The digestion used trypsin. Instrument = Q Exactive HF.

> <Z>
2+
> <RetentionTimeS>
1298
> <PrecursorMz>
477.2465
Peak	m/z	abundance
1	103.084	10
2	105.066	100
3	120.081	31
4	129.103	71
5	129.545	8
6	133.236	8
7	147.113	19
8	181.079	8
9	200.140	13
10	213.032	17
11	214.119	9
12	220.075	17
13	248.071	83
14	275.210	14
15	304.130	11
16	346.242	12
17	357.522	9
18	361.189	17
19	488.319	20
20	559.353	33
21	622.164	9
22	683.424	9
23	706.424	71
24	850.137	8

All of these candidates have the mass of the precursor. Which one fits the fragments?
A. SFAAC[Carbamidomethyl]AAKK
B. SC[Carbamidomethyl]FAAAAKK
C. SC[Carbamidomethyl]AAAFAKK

Option B: SC[Carbamidomethyl]FAAAAKK. Count the b and y ions that match: 3 for A, 7 for B and 5 for C.

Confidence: firm
Annotation:
147.113  y1 +K
275.210  y2 +K
346.242  y3 +A
488.319  y5 +AA
559.353  y6 +A
706.424  y7 +F
248.071  b2 +SC[Carbamidomethyl]
129.103  y1-H2O
220.075  a2
200.140  AK internal
214.119  AAA internal
361.189  FAAA internal
120.081  immonium F